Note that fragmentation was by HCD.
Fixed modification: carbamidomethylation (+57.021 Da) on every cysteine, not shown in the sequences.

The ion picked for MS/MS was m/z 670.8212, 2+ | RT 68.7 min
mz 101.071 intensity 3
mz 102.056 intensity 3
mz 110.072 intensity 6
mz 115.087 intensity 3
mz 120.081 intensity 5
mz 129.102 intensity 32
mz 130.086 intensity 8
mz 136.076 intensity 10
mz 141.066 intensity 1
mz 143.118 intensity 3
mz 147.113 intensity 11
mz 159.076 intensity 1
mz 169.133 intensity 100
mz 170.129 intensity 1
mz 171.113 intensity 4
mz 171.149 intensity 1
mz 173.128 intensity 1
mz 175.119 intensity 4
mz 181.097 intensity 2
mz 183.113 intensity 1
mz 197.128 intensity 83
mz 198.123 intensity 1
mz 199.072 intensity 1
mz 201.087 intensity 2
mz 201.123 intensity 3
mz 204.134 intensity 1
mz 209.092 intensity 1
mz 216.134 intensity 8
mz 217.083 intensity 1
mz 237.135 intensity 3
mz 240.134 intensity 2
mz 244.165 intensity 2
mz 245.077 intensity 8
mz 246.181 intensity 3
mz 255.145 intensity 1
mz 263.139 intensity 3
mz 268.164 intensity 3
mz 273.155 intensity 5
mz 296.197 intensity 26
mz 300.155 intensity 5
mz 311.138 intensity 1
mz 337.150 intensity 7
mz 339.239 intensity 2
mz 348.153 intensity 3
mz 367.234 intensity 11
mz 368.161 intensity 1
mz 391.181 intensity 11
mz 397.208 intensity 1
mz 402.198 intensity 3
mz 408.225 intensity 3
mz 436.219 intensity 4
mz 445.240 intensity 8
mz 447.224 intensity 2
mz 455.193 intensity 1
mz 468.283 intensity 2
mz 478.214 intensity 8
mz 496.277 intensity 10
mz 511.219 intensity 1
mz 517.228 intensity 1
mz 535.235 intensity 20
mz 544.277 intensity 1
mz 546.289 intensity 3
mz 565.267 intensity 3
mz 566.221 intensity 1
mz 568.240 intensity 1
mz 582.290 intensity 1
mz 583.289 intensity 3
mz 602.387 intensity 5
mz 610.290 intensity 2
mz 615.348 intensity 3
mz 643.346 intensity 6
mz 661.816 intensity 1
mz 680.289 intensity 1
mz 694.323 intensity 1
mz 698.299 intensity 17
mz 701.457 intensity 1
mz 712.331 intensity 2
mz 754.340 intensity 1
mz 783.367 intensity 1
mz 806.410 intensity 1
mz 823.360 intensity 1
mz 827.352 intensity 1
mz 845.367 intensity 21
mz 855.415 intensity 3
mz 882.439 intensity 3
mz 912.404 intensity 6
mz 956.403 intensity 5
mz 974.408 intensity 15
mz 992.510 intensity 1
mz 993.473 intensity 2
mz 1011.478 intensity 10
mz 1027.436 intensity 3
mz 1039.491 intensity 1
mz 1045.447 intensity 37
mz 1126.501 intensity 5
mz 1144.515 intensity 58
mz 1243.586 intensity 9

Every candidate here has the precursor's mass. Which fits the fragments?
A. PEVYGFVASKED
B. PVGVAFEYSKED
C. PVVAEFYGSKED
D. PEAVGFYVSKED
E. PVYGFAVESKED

It is C, PVVAEFYGSKED. Matched b and y ions: 3 for A, 5 for B, 15 for C, 4 for D and 5 for E.

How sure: confident
Interpreted peaks:
mz,ion
391.18,y3 +KED
478.21,y4 +S
535.24,y5 +G
698.30,y6 +Y
845.37,y7 +F
974.41,y8 +E
1045.45,y9 +A
1144.52,y10 +V
1243.59,y11 +V
197.13,b2 +PV
296.20,b3 +V
367.23,b4 +A
496.28,b5 +E
643.35,b6 +F
806.41,b7 +Y
245.08,y2-H2O
517.23,y5-H2O
680.29,y6-H2O
827.35,y7-H2O
956.40,y8-H2O
1027.44,y9-H2O
1126.50,y10-H2O
169.13,a2
339.24,a4
468.28,a5
615.35,a6
661.82,precursor-H2O++
143.12,int VA-CO
171.11,int VA
198.12,int SK-H2O
201.09,int AE
216.13,int SK
255.15,int GSK-H2O
273.16,int GSK
300.16,int VAE
311.14,int FY
348.15,int AEF
368.16,int FYG
402.20,int GSKE
436.22,int YGSK
447.22,int VAEF
455.19,int FYGS
511.22,int AEFY
102.06,E immonium
120.08,F immonium
136.08,Y immonium